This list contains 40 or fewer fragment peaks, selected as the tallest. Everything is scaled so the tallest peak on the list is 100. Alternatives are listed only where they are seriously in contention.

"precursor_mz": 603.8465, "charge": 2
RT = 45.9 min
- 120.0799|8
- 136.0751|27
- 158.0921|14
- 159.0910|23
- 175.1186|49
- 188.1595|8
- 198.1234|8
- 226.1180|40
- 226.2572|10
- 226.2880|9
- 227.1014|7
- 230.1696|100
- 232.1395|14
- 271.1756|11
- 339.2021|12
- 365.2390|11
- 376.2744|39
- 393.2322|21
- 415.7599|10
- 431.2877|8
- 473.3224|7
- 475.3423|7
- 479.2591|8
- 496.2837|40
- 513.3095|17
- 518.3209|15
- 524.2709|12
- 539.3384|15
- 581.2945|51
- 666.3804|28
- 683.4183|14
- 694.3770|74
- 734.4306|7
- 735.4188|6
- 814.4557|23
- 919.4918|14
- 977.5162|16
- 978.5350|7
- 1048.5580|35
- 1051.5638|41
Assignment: (tmt)-YMGIPQIR (confidence 0.99)
Modified residues: a TMT 6/10/11-plex tag on the N-terminus
Mass error: -0.8 ppm
Backbone bonds with an ion: 6 of 7
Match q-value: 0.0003
Protein's organism: Homo sapiens
Observed mass: 1205.678 Da
Residues whose order the peaks leave open: P5-Q6
Ions assigned: cleaved tag at 230.1696 | b4 at 694.3770 | b3 at 581.2945 | y1 at 175.1186 | int(PQ) at 226.1180 | a2 at 496.2837 | a4 at 666.3804 | imm. Y at 136.0751 | y7 at 814.4557 | b1 at 393.2322 | y4 at 513.3095 | y6 at 683.4183 | y1-NH3 at 158.0921 | b6 at 919.4918 | b2 at 524.2709 | int(IPQ) at 339.2021 | a1 at 365.2390 | y2-NH3 at 271.1756 | int(PQ-CO) at 198.1234

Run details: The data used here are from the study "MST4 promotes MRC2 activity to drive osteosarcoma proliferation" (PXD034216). The sample under study is from Homo sapiens. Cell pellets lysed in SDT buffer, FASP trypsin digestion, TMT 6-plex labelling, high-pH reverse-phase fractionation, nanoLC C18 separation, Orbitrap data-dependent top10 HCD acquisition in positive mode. The sample: strain: SaOS-2; material: osteosarcoma cells; tmt mix: MST4 overexpression and empty vector control, three replicates each. The digesting enzyme was trypsin. Fragmentation: HCD; instrument: Orbitrap Fusion.